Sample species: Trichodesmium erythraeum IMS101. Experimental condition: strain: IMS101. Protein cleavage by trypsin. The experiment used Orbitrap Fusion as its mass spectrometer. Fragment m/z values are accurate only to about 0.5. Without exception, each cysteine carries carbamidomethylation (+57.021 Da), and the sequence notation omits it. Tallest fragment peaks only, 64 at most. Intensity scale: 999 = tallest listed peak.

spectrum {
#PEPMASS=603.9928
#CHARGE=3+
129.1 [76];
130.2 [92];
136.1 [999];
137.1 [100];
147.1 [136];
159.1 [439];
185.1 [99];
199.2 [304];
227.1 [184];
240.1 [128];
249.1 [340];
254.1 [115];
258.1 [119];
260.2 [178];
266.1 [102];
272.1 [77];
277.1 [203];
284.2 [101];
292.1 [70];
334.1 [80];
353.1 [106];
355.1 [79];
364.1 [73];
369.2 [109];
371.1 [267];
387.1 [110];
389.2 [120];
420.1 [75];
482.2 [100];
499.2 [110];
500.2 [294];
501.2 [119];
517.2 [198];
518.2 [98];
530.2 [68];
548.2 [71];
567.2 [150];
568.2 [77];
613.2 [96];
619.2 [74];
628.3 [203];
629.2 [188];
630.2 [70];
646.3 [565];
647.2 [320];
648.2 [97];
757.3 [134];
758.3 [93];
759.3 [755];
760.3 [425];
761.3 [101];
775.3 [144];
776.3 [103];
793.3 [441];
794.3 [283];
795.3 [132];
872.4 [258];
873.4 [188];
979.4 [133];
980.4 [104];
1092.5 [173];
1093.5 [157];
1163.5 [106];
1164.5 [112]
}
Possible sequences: {"YLSPSVAGYLIEQELK": "high, 99%"}
Calculated mass: 1808.9560 Da | Protein's organism: Trichodesmium erythraeum | Precursor neutral mass: 1808.957 Da
Annotation: immonium Y at 136.1; y6 at 759.3; y5 at 646.3; y6 iso1 at 760.3; a2 at 249.1; y4-NH3 at 500.2; y3-H2O at 371.1; y7 at 872.4; b2 at 277.1; y5-H2O at 628.3; y4 at 517.2; y2 at 260.2; y9 at 1092.5; b8 at 775.3; y1 at 147.1; b8-H2O at 757.3; y3 at 389.2; y4-NH3 iso1 at 501.2; b11 at 1164.5; y4-H2O at 499.2; y10 at 1163.5; y1-H2O at 129.1; a6 at 619.2; b3 at 364.1; b5 at 548.2; b5-H2O at 530.2